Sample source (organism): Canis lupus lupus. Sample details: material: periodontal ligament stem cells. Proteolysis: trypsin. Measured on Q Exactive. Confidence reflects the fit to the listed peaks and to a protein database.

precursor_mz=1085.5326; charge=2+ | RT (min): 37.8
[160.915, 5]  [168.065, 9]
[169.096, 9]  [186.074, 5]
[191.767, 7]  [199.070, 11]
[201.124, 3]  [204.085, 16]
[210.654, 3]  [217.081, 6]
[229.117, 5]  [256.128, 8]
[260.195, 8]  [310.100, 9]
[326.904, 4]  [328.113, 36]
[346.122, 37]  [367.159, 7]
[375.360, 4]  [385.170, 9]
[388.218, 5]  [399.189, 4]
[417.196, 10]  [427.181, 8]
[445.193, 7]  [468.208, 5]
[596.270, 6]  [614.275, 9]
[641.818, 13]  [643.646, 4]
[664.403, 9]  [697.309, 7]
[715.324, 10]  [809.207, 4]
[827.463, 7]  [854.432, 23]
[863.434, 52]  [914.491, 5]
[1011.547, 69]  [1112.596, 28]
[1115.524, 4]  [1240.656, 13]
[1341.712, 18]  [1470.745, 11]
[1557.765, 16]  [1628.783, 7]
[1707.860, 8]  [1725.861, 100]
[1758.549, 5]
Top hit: ESEVPASETQTPSYGFSLLK (near certain, 99%)
Mass error: +1.3 ppm; Share of listed intensity explained: 79%; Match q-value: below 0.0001
Fragment matches:
- int. PA, 169.10
- b(2)-H2O, 199.07
- int. SL, 201.12
- b(2), 217.08
- int. EV, 229.12
- int. PAS, 256.13
- y(2), 260.20
- b(3)-H2O, 328.11
- b(3), 346.12
- int. PASE, 385.17
- a(4), 417.20
- b(4)-H2O, 427.18
- b(4), 445.19
- int. PASETQ, 614.28
- y(6), 664.40
- y(7), 827.46
- y(16)-H2O++, 854.43
- y(16)++, 863.43
- y(8), 914.49
- y(9), 1011.55
- y(10), 1112.60
- y(11), 1240.66
- y(12), 1341.71
- y(13), 1470.75
- y(14), 1557.77
- y(16)-H2O, 1707.86
- y(16), 1725.86